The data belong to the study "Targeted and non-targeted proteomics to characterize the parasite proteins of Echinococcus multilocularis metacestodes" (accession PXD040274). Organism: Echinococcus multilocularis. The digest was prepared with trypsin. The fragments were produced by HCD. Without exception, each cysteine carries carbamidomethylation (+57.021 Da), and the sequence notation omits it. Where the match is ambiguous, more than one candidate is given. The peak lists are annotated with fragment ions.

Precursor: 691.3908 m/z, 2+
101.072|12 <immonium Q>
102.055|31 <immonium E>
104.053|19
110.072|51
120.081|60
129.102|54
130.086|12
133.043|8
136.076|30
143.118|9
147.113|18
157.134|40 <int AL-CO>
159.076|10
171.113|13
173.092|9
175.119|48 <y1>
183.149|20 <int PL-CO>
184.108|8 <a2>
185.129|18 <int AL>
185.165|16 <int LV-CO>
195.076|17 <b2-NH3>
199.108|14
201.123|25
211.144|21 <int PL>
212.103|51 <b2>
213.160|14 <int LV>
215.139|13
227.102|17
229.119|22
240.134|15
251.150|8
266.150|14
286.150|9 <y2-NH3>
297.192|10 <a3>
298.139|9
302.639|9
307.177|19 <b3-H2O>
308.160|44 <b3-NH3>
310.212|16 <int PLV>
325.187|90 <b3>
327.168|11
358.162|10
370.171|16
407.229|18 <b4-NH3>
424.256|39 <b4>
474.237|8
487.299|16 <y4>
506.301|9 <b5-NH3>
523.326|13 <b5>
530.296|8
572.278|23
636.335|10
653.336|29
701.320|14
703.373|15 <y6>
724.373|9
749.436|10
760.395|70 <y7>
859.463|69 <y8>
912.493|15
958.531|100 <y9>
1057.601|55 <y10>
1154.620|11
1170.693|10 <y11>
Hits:
1. NPLVVVGSEALQR	very strong, 99%
Formula: C60H104N18O19
Monoisotopic mass: 1380.7725 Da
Precursor mass error: -4.0 ppm
Explained intensity: 60%
Bonds covered: 8 of 12
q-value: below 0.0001
Taxon: Echinococcus multilocularis